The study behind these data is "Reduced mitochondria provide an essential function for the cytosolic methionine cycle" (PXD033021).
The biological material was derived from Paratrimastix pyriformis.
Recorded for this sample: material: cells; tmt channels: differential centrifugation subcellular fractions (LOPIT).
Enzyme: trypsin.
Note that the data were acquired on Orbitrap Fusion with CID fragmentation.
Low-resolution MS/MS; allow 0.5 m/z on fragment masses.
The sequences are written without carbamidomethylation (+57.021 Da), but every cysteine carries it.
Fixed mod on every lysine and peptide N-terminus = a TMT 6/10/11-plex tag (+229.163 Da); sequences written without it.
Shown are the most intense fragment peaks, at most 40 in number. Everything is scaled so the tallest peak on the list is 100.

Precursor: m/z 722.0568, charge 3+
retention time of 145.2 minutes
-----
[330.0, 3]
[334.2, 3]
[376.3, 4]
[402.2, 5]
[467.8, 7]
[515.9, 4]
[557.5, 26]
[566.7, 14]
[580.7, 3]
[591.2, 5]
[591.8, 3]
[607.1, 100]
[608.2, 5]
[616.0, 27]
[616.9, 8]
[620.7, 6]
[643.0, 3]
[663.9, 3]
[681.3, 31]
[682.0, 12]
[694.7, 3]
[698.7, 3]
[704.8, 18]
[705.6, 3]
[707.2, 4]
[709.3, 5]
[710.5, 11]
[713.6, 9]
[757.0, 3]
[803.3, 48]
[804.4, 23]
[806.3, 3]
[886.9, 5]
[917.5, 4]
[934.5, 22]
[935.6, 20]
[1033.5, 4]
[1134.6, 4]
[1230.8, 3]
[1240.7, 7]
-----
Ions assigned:
mz,ion
591.2,y5
803.3,y7
934.5,y8
467.8,y8^2
1033.5,y9
1134.6,y10
682.0,y12^2
917.5,b7
566.7,b9^2
1230.8,b10
616.0,b10^2
681.3,b11^2
557.5,b9-H2O^2
607.1,b10-H2O^2
804.4,y7 M+1
Suggested sequence: LSITASDLTVMPDPATFR (90%)
Elemental formula: C93[13C]4H159N22[15N]O30S | Monoisotopic mass: 2163.1448 Da | Error: +1.7 ppm | Intensity explained: 70% | Bonds covered: 7 of 17 | Cleavage: one end was not made by the enzyme | Order taken from the database: L1-S6, P12-D13, P14-R18